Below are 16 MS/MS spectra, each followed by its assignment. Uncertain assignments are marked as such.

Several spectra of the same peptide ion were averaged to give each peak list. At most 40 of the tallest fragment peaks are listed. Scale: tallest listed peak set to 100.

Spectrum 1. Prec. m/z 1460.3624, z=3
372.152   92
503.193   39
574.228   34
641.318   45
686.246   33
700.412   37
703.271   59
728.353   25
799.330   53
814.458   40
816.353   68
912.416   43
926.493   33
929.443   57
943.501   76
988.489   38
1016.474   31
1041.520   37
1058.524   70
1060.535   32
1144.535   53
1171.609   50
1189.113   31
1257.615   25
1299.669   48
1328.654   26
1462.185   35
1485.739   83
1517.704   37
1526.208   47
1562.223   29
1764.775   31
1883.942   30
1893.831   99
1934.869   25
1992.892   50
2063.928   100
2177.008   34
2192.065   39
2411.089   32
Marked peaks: 1893.831 [y16], 1992.892 [y17], 2063.928 [y18], 2177.008 [y19], 2411.089 [y21], 1526.208 [y27²⁺], 372.152 [b3], 503.193 [b4], 574.228 [b5], 703.271 [b6], 816.353 [b7], 929.443 [b8], 1016.474 [b9], 1144.535 [b11], 1257.615 [b12], 1328.654 [b13], 1517.704 [y27-NH3²⁺], 686.246 [b6-NH3], 799.330 [b7-NH3], 912.416 [b8-NH3], 988.489 [a9], 641.318 [internal PETLAE]
First choice: NEQMAELLSGALAPETLAESFIAVC[+57.0215]GEQLDEN[+0.9840]GQN[+0.9840]LIRVM[+15.9949]
ID confidence: 90%
Modifications: carbamidomethylation on C25, deamidation on N32, deamidation on N35 and oxidation on M40

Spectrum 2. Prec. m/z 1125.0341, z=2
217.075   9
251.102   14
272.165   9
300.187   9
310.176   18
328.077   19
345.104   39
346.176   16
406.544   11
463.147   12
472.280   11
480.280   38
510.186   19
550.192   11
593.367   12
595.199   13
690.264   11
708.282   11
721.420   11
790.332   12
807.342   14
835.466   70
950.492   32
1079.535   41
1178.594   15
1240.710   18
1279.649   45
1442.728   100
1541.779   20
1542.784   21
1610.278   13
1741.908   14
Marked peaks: 310.176 [y2], 480.280 [y4], 593.367 [y5], 721.420 [y6], 835.466 [y7], 950.492 [y8], 1079.535 [y9], 1178.594 [y10], 1279.649 [y11], 1442.728 [y12], 1541.779 [y13], 1741.908 [y15], 345.104 [b3], 595.199 [b5], 708.282 [b6], 807.342 [b7], 328.077 [b3-NH3], 690.264 [b6-H2O], 790.332 [b7-NH3], 251.102 [internal YS], 300.187 [internal SLV], 1542.784 [y13+i]
First choice: NN[+0.9840]DYSLVYTVEN[+0.9840]NQLGLYK
ID confidence: 60%
Other contenders: N[+0.9840]NDYSLVYTVEN[+0.9840]NQLGLYK 25%; NN[+0.9840]DYSLVYTVENN[+0.9840]QLGLYK 10%
The fragments leave the site open.

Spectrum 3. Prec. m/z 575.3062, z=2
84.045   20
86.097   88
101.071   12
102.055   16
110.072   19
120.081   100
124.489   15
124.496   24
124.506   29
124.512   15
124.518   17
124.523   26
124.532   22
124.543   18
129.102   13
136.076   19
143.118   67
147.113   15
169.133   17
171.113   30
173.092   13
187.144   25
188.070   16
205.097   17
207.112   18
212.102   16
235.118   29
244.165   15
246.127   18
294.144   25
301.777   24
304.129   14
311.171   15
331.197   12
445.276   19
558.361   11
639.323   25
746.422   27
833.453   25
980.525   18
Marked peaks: 205.097 [y1], 639.323 [y5], 212.102 [b2], 311.171 [b3], 294.144 [b3-NH3], 86.097 [imm(L/I)], 110.072 [imm(H)]
First choice: NPVSIPHTVW
ID confidence: 90%
Modifications: none

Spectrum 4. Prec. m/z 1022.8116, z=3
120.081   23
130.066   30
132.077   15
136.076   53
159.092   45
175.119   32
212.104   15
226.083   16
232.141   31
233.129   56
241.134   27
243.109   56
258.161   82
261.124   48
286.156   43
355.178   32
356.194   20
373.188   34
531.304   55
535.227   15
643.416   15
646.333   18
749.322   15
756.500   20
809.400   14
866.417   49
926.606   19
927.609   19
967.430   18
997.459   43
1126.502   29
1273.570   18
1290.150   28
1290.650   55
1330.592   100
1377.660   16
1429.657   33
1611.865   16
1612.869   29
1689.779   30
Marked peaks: 175.119 [y1], 232.141 [y2], 531.304 [y4], 646.333 [y5], 809.400 [y6], 866.417 [y7], 997.459 [y8], 1126.502 [y9], 1273.570 [y10], 1330.592 [y11], 1429.657 [y12], 1689.779 [y14], 243.109 [b2], 356.194 [b3], 1377.660 [b14], 226.083 [b2-NH3], 212.104 [internal NP], 233.129 [internal PY-CO], 261.124 [internal PY], 120.081 [imm(F)], 136.076 [imm(Y)], 159.092 [imm(W)]
First choice: NQLGAGAFGGYQVNPYVGFEMGYDWLGR
ID confidence: 99%
Modifications: none

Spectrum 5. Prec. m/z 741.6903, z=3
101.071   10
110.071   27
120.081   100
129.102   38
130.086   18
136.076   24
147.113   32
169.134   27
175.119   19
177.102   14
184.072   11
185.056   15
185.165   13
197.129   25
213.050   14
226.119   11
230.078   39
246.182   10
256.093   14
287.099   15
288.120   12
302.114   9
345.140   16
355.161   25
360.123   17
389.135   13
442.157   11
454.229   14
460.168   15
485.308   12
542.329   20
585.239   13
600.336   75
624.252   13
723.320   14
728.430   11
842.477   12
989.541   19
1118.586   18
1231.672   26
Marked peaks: 147.113 [y1], 246.182 [y2], 600.336 [y5], 728.430 [y6], 842.477 [y7], 989.541 [y8], 1118.586 [y9], 1231.672 [y10], 230.078 [b2], 287.099 [b3], 129.102 [y1-H2O], 130.086 [y1-NH3], 213.050 [b2-NH3], 288.120 [internal TDA], 345.140 [internal GTDA], 355.161 [internal PEQ], 389.135 [internal DGTD], 454.229 [internal PEQV], 101.071 [imm(Q)], 120.081 [imm(F)]
First choice: NN[+0.9840]GFDGTDAVLEFNKPEQVK
ID confidence: 70%
Other contenders: N[+0.9840]NGFDGTDAVLEFNKPEQVK 25%
The fragments leave the site open.

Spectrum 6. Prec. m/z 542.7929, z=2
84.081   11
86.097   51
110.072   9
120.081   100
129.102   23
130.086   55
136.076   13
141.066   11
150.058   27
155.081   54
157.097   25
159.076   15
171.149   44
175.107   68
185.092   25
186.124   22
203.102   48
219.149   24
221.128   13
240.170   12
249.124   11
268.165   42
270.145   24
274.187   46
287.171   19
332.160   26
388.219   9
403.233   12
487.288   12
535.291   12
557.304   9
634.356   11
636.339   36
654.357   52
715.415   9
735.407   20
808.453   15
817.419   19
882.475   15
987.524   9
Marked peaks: 274.187 [y2], 557.304 [y5], 654.357 [y6], 817.419 [y7], 987.524 [y9], 155.081 [b2], 268.165 [b3], 240.170 [a3], 86.097 [imm(L/I)], 136.076 [imm(Y)]
First choice: PGIYPPADVR
ID confidence: 99%
Modifications: none

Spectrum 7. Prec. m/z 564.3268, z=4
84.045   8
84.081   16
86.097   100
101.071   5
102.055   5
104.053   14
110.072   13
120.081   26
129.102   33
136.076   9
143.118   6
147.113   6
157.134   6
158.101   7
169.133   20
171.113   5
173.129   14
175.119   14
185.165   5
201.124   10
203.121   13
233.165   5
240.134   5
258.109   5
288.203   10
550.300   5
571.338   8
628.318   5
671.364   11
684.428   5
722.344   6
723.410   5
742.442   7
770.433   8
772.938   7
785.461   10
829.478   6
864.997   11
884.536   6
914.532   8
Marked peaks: 175.119 [y1], 723.410 [y13²⁺], 772.938 [y14²⁺], 829.478 [y15²⁺], 864.997 [y16²⁺], 914.532 [y17²⁺], 203.121 [a2], 143.118 [internal VA-CO], 171.113 [internal VA], 84.081 [imm(K-NH3)], 86.097 [imm(L/I)], 104.053 [imm(M)], 120.081 [imm(F)]
First choice: MVPVVALVGRPNVGKSTLFNR
ID confidence: 90%
Modifications: none

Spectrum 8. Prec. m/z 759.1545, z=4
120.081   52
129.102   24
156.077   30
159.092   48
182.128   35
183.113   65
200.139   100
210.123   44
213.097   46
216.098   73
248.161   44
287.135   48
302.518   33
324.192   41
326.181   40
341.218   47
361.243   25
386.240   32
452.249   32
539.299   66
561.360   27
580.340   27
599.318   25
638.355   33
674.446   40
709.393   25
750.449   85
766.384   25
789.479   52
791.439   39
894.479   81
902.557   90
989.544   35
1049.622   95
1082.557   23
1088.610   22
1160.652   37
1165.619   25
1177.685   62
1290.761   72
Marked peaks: 156.077 [y1], 213.097 [y2], 326.181 [y3], 539.299 [y6], 638.355 [y7], 709.393 [y8], 894.479 [y11], 1165.619 [y14], 216.098 [b2], 287.135 [b3], 1082.557 [b14], 766.384 [b10-H2O], 341.218 [internal GAVL]
First choice: NTAIGAGAGALGGAVLTDGSTLGTLGGAAVGGVIGH
ID confidence: 90%
Modifications: none

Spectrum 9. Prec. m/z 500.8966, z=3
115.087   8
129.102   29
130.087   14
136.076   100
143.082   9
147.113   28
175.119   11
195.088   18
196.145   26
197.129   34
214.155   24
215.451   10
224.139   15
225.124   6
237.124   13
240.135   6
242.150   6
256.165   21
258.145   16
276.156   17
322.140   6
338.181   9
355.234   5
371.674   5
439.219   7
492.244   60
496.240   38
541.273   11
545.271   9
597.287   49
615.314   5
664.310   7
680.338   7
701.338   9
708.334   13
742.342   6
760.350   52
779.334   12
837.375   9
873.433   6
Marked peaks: 175.119 [y1], 338.181 [y2], 664.310 [y4], 779.334 [y5], 837.375 [b7], 136.076 [imm(Y)]
First choice: NNTYTKDYYYR
ID confidence: 90%
Modifications: none

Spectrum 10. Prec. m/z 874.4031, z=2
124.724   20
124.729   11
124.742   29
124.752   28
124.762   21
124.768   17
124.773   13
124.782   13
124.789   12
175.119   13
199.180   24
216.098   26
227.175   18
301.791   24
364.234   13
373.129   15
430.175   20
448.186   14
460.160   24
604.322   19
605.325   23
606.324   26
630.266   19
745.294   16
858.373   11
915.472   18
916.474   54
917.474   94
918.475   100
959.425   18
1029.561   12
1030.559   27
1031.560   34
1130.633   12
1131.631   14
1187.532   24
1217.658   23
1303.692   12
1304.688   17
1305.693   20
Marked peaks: 373.129 [y3], 460.160 [y4], 630.266 [y6], 745.294 [y7], 858.373 [y8], 959.425 [y9], 1187.532 [y11], 448.186 [b4], 430.175 [b4-H2O]
First choice: MSQTIDLTLDGLSC[+57.0215]GH
ID confidence: 99%
Modifications: carbamidomethylation on C14

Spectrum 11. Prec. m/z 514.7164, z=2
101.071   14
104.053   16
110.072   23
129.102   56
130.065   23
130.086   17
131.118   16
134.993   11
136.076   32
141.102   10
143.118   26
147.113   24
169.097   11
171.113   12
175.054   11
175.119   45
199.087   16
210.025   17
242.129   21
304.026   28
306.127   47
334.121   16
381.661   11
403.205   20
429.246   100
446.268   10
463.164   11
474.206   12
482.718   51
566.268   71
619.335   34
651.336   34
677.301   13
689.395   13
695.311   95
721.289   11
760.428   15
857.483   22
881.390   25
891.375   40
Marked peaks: 175.119 [y1], 403.205 [y3], 566.268 [y4], 695.311 [y5], 881.390 [y6], 334.121 [b2], 463.164 [b3], 677.301 [y5-H2O], 306.127 [a2], 482.718 [precursor-CH4SO²⁺], 104.053 [imm(M)], 136.076 [imm(Y)]
First choice: M[+15.9949]WEYNNR
ID confidence: 99%
Modifications: oxidation on M1

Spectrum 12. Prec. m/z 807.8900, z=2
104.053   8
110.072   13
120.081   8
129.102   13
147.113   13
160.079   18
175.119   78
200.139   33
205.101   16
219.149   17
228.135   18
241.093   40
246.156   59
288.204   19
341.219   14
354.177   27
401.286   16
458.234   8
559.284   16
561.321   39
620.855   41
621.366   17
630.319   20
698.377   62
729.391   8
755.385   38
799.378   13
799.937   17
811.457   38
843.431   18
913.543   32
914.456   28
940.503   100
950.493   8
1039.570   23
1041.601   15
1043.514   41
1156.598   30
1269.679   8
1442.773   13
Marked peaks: 175.119 [y1], 288.204 [y2], 401.286 [y3], 561.321 [y4], 698.377 [y5], 811.457 [y6], 940.503 [y7], 1039.570 [y8], 205.101 [a2], 799.378 [precursor-NH3²⁺], 104.053 [imm(M)], 110.072 [imm(H)]
First choice: MTDNNVEIHC[+57.0215]LIR
ID confidence: 99%
Modifications: carbamidomethylation on C10

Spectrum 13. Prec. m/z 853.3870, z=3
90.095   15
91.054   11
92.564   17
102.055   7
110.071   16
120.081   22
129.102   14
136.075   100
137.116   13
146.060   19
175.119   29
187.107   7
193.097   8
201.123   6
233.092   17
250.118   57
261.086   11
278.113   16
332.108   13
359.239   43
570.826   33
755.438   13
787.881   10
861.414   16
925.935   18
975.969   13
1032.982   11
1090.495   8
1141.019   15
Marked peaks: 175.119 [y1], 359.239 [y3], 755.438 [y7], 570.826 [y11²⁺], 787.881 [y15²⁺], 861.414 [y16²⁺], 925.935 [y17²⁺], 1032.982 [y19²⁺], 1090.495 [y20²⁺], 1141.019 [y21²⁺], 278.113 [b2], 261.086 [b2-NH3], 250.118 [a2], 332.108 [internal TDD], 102.055 [imm(E)], 120.081 [imm(F)], 136.075 [imm(Y)]
First choice: NYTDDVEFSCEDAGRTPIADLAR
ID confidence: 90%
Modifications: none

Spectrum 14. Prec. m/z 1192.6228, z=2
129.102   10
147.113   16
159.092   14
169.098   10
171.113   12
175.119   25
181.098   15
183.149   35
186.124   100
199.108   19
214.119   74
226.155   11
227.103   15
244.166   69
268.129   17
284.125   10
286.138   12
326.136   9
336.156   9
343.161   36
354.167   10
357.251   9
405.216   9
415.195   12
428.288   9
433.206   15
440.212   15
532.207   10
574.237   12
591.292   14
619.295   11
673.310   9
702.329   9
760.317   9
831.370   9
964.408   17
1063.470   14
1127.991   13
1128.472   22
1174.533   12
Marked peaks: 147.113 [y1], 244.166 [y2], 357.251 [y3], 428.288 [y4], 214.119 [b2], 343.161 [b3], 440.212 [b4], 129.102 [y1-H2O], 226.155 [y2-H2O], 326.136 [b3-NH3], 186.124 [a2], 171.113 [internal PT-CO], 181.098 [internal PT-H2O], 199.108 [internal PT], 227.103 [internal EP], 268.129 [internal PTS-H2O], 286.138 [internal PTS], 336.156 [internal TSF], 433.206 [internal PTSF], 532.207 [internal WTED], 619.295 [internal PTSFW], 159.092 [imm(W)]
First choice: NVEPLPTSFWTEDVEVIALPK
ID confidence: 90%
Modifications: none

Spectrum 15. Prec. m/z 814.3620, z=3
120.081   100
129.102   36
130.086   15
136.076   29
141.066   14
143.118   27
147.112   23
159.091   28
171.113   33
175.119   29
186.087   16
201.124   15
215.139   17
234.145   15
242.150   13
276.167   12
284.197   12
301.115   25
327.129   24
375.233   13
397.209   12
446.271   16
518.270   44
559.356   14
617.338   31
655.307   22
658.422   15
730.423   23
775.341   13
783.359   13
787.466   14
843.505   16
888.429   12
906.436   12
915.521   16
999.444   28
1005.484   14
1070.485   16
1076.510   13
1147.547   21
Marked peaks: 147.112 [y1], 234.145 [y2], 397.209 [y3], 655.307 [y6], 783.359 [y7], 999.444 [y9], 1070.485 [y10], 327.129 [b3], 906.436 [b8], 129.102 [y1-H2O], 130.086 [y1-NH3], 775.341 [b7-H2O], 888.429 [b8-H2O], 120.081 [imm(F)], 136.076 [imm(Y)]
First choice: PDNFFATLFSC[+57.0215]AASEQGSNYSK
ID confidence: 90%
Modifications: carbamidomethylation on C11

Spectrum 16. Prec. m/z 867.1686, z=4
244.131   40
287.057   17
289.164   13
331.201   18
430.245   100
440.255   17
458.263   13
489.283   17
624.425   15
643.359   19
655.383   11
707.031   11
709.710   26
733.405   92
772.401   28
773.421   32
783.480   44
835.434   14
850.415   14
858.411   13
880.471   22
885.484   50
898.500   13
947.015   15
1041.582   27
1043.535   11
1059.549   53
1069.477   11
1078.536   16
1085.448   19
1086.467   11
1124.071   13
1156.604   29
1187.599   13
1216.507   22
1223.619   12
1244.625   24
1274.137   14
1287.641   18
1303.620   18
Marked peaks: 783.480 [y7], 898.500 [y8], 1059.549 [y18²⁺], 1124.071 [y19²⁺], 1223.619 [y21²⁺], 1274.137 [y22²⁺]
First choice: MVNNMTDLTAQEPAWQTRDHLDDPVIGELR
ID confidence: 60%

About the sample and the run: The specimen is from Escherichia coli. The fragments were produced by HCD.